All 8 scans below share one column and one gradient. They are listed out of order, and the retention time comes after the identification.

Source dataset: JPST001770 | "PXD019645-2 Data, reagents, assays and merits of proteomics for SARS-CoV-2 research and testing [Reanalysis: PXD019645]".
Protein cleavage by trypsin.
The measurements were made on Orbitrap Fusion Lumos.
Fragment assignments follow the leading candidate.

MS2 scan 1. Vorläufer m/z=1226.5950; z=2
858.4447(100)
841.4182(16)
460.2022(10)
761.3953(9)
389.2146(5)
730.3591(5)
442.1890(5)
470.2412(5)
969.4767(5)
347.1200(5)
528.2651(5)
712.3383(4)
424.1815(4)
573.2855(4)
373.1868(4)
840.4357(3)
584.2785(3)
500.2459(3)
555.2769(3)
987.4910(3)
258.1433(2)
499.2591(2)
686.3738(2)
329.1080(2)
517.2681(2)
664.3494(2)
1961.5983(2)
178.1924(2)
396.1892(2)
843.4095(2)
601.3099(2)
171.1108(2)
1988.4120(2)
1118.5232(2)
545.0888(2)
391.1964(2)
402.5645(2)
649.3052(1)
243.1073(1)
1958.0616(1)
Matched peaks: 389.2146 -> y3 +NQK, 517.2681 -> y4 +Q, 664.3494 -> y5 +F, 761.3953 -> y6 +P, 858.4447 -> y7 +P, 987.4910 -> y8 +E, 1118.5232 -> y9 +M, 171.1108 -> b2 +LG, 258.1433 -> b3 +S, 460.2022 -> b5 +SD, 573.2855 -> b6 +I, 686.3738 -> b7 +L, 499.2591 -> y4-H2O, 500.2459 -> y4-NH3, 841.4182 -> y7-NH3, 969.4767 -> y8-H2O, 442.1890 -> b5-H2O, 555.2769 -> b6-H2O, 243.1073 -> int. QN, 347.1200 -> int. GSSD, 373.1868 -> int. PFQ, 391.1964 -> int. LNY, 470.2412 -> int. PPFQ, 584.2785 -> int. PPFQN, 712.3383 -> int. PPFQNQ
Leading candidate: LGSSDILNYSGNLMEPPFQNQK, probability 0.99
Recorded at 14.8 min

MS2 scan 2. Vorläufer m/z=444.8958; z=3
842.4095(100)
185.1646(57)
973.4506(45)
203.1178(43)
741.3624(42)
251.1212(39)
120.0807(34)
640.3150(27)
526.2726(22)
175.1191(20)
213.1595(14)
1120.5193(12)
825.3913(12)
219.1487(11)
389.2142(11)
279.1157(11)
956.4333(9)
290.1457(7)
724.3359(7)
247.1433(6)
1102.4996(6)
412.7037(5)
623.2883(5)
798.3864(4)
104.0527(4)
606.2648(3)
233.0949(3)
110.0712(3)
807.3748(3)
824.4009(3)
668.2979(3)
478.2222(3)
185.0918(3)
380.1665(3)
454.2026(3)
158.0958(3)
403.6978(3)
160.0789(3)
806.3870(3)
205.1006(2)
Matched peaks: 175.1191 -> y1 +R, 290.1457 -> y2 +D, 389.2142 -> y3 +V, 526.2726 -> y4 +H, 640.3150 -> y5 +N, 741.3624 -> y6 +T, 842.4095 -> y7 +T, 973.4506 -> y8 +M, 1120.5193 -> y9 +F, 213.1595 -> b2 +IV, 623.2883 -> y5-NH3, 724.3359 -> y6-NH3, 824.4009 -> y7-H2O, 825.3913 -> y7-NH3, 412.7037 -> y7-H2O 2+, 956.4333 -> y8-NH3, 478.2222 -> y8-H2O 2+, 1102.4996 -> y9-H2O, 185.1646 -> a2, 205.1006 -> int. MT-CO, 219.1487 -> int. VF-CO, 233.0949 -> int. MT, 247.1433 -> int. VF, 251.1212 -> int. FM-CO, 279.1157 -> int. FM, 380.1665 -> int. FMT, 454.2026 -> int. TTNH, 104.0527 -> immonium M, 110.0712 -> immonium H, 120.0807 -> immonium F
Leading candidate: IVFMTTNHVDR, probability 0.99
Recorded at 7.8 min

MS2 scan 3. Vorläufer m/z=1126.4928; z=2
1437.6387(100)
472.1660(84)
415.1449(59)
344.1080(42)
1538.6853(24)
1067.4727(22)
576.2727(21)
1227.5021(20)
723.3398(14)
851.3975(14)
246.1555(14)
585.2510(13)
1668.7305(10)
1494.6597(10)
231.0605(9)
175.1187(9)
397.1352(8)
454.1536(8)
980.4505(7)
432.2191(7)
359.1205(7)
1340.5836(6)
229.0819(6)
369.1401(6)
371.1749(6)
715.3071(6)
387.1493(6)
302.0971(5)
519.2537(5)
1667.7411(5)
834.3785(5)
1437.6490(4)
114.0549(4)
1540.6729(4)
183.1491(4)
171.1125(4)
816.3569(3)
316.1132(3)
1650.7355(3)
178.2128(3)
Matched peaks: 175.1187 -> y1 +R, 246.1555 -> y2 +A, 432.2191 -> y4 +GE, 519.2537 -> y5 +S, 576.2727 -> y6 +G, 723.3398 -> y7 +F, 851.3975 -> y8 +Q, 1067.4727 -> y10 +SE, 1227.5021 -> y11 +C[Carbamidomethyl], 1340.5836 -> y12 +L, 1437.6387 -> y13 +P, 1538.6853 -> y14 +T, 1667.7411 -> y15 +E, 114.0549 -> b1 +[Acetyl]-A, 229.0819 -> b2 +D, 344.1080 -> b3 +D, 415.1449 -> b4 +A, 472.1660 -> b5 +G, 585.2510 -> b6 +L, 397.1352 -> b4-H2O, 454.1536 -> b5-H2O, 316.1132 -> a3, 387.1493 -> a4, 171.1125 -> int. GL, 231.0605 -> int. DD, 302.0971 -> int. DDA, 359.1205 -> int. DDAG, 371.1749 -> int. PLC[Carbamidomethyl], 715.3071 -> int. PLC[Carbamidomethyl]SEQ
Leading candidate: [Acetyl]-ADDAGLETPLC[Carbamidomethyl]SEQFGSGEAR, probability 0.99
Recorded at 14.2 min

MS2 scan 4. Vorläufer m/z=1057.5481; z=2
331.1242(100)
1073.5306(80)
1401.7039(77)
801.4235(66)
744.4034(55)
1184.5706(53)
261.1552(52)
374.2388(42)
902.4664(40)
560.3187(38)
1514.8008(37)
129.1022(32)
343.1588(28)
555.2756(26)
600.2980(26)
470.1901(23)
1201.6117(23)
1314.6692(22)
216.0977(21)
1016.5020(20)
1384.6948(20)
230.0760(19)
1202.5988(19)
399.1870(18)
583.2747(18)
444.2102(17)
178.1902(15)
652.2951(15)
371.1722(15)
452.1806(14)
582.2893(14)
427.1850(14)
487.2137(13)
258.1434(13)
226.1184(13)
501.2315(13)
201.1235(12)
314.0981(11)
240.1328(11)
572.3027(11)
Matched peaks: 261.1552 -> y2 +NK, 374.2388 -> y3 +I, 560.3187 -> y4 +W, 744.4034 -> y6 +PS, 801.4235 -> y7 +G, 902.4664 -> y8 +T, 1016.5020 -> y9 +N, 1073.5306 -> y10 +G, 1201.6117 -> y11 +Q, 1314.6692 -> y12 +I, 1401.7039 -> y13 +S, 1514.8008 -> y14 +L, 258.1434 -> b3 +GVT, 487.2137 -> b5 +ND, 600.2980 -> b6 +L, 1184.5706 -> y11-NH3, 1384.6948 -> y13-NH3, 240.1328 -> b3-H2O, 470.1901 -> b5-NH3, 582.2893 -> b6-H2O, 583.2747 -> b6-NH3, 129.1022 -> a2, 572.3027 -> a6, 201.1235 -> int. VT, 216.0977 -> int. TN, 230.0760 -> int. ND, 331.1242 -> int. TND, 343.1588 -> int. NDL, 371.1722 -> int. PSW, 444.2102 -> int. TNDL
Leading candidate: GVTNDLLSIQGNTGPSWINK, probability 0.99
Recorded at 13.9 min

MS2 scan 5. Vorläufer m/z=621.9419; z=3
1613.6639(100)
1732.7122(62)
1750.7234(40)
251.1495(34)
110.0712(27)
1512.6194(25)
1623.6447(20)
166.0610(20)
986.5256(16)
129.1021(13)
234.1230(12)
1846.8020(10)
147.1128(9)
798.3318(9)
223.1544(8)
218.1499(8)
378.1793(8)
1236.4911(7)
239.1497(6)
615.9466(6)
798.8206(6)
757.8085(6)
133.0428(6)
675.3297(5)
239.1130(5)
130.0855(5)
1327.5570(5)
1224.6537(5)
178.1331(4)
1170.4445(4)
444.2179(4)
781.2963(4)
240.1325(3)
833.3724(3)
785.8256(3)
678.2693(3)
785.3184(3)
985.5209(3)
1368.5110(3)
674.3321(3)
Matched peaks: 147.1128 -> y1 +K, 218.1499 -> y2 +A, 378.1793 -> y3 +C[Carbamidomethyl], 781.2963 -> y6 +C[Carbamidomethyl]NE, 1170.4445 -> y9 +PYE, 1512.6194 -> y12 +GER, 1613.6639 -> y13 +T, 1750.7234 -> y14 +H, 251.1495 -> b2 +IH, 129.1021 -> y1-H2O, 130.0855 -> y1-NH3, 798.3318 -> y13-H2O 2+, 798.8206 -> y13-NH3 2+, 1732.7122 -> y14-H2O, 223.1544 -> a2, 239.1130 -> int. HT, 444.2179 -> int. TGER, 110.0712 -> immonium H, 133.0428 -> immonium C(cam)
Leading candidate: IHTGERPYEC[Carbamidomethyl]NEC[Carbamidomethyl]AK, probability 0.99
Recorded at 3.4 min

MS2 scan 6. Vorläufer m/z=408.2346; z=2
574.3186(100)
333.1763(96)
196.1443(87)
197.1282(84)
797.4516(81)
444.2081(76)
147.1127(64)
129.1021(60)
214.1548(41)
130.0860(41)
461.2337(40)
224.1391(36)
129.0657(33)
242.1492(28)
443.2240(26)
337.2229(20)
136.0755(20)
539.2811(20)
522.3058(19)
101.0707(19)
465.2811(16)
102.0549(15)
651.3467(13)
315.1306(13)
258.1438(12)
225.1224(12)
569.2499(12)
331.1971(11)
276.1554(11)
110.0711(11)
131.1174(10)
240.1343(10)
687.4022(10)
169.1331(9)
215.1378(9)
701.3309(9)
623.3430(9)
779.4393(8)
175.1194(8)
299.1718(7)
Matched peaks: 147.1127 -> y1 +K, 276.1554 -> y2 +E, 333.1763 -> y3 +G, 461.2337 -> y4 +Q, 574.3186 -> y5 +L, 687.4022 -> y6 +I, 242.1492 -> b2 +QI, 129.1021 -> y1-H2O, 130.0860 -> y1-NH3, 258.1438 -> y2-H2O, 443.2240 -> y4-H2O, 444.2081 -> y4-NH3, 224.1391 -> b2-H2O, 225.1224 -> b2-NH3, 337.2229 -> b3-H2O, 465.2811 -> b4-H2O, 522.3058 -> b5-H2O, 651.3467 -> b6-H2O, 101.0707 -> a1, 214.1548 -> a2, 299.1718 -> int. LQG, 315.1306 -> int. QGE, 102.0549 -> immonium E
Leading candidate: QILQGEK, probability 0.99
Recorded at 4.3 min

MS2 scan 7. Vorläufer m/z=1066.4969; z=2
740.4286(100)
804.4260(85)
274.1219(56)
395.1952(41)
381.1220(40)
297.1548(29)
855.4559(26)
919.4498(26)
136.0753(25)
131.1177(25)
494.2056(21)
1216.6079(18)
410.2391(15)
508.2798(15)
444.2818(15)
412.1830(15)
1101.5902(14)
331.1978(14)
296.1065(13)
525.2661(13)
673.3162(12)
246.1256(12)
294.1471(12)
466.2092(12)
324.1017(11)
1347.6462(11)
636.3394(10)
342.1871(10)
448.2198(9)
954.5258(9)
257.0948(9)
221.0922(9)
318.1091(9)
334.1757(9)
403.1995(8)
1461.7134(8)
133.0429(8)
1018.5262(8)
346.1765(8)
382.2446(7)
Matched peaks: 294.1471 -> y2 +M[Oxidation]K, 395.1952 -> y3 +T, 508.2798 -> y4 +I, 636.3394 -> y5 +Q, 804.4260 -> y7 +PA, 919.4498 -> y8 +D, 1018.5262 -> y9 +V, 274.1219 -> b2 +LC[Carbamidomethyl], 494.2056 -> b4 +YG, 331.1978 -> y3-CH4SO, 444.2818 -> y4-CH4SO, 740.4286 -> y7-CH4SO, 855.4559 -> y8-CH4SO, 954.5258 -> y9-CH4SO, 1101.5902 -> y10-CH4SO, 246.1256 -> a2, 466.2092 -> a4, 297.1548 -> int. PAQ, 334.1757 -> int. YGL, 381.1220 -> int. C[Carbamidomethyl]YG, 410.2391 -> int. PAQI, 412.1830 -> int. DPAQ, 448.2198 -> int. YGLN, 133.0429 -> immonium C(cam), 136.0753 -> immonium Y
Leading candidate: LC[Carbamidomethyl]YGLNMDFVDPAQITM[Oxidation]K, probability 0.99
Recorded at 15.4 min

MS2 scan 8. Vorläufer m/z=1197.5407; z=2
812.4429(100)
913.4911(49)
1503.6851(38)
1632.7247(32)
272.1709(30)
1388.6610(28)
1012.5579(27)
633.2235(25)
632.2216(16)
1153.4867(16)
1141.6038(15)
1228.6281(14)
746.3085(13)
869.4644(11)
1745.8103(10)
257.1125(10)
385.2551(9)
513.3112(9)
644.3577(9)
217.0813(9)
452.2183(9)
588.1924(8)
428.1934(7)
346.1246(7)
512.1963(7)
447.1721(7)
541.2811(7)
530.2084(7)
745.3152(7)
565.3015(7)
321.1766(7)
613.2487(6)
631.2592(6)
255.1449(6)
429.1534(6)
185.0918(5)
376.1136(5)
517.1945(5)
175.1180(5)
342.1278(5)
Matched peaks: 175.1180 -> y1 +R, 272.1709 -> y2 +P, 385.2551 -> y3 +I, 513.3112 -> y4 +Q, 644.3577 -> y5 +M, 812.4429 -> y7 +PA, 913.4911 -> y8 +T, 1012.5579 -> y9 +V, 1141.6038 -> y10 +E, 1228.6281 -> y11 +S, 1388.6610 -> y12 +C[Carbamidomethyl], 1503.6851 -> y13 +D, 1632.7247 -> y14 +E, 1745.8103 -> y15 +L, 255.1449 -> y2-NH3, 185.0918 -> b2-H2O, 530.2084 -> b5-H2O, 631.2592 -> b6-H2O, 217.0813 -> int. SE, 346.1246 -> int. SEE, 428.1934 -> int. PAMQ, 447.1721 -> int. TSEE, 541.2811 -> int. PAMQI
Leading candidate: TTSEETLEDC[Carbamidomethyl]SEVTPAMQIPR, probability 0.99
Recorded at 11.7 min